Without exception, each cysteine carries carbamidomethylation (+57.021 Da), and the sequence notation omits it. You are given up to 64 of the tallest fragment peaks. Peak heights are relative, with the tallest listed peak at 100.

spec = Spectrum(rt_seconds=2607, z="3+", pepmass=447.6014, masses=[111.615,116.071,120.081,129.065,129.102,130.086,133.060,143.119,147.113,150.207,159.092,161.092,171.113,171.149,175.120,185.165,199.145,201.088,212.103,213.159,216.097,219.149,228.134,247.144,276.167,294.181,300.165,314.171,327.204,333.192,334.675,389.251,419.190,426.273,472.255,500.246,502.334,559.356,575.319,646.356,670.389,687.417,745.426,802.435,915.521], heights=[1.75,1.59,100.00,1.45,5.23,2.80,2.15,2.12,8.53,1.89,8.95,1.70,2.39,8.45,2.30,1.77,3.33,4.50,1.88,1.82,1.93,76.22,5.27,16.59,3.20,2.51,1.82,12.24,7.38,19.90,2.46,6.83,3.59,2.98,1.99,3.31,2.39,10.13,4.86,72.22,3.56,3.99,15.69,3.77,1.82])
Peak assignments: 175.120 y1 +R, 276.167 y2 +T, 389.251 y3 +I, 502.334 y4 +L, 559.356 y5 +G, 687.417 y6 +Q, 802.435 y7 +D, 915.521 y8 +I, 199.145 b2 +VV, 327.204 b4 +GA, 426.273 b5 +V, 670.389 y6-NH3, 171.149 a2
ID: VVGAVIDQGLITR [fairly confident, 90%]
Molecular formula: C59H105N17O18
Intensity explained: 13%
Backbone bonds with an ion: 10 of 12
Protein: Uncharacterized protein C11orf98 (C11orf98, E9PRG8)
Residues: 36-48
Taxon: Homo sapiens
Order taken from the database: G3-A4

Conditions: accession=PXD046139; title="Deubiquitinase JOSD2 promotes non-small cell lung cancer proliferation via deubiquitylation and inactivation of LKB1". Organism: Homo sapiens. Sample conditions: material: cell lysate affinity pull-down. The proteins underwent trypsin digestion. The measurements used Q Exactive Plus as the mass spectrometer and HCD for fragmentation.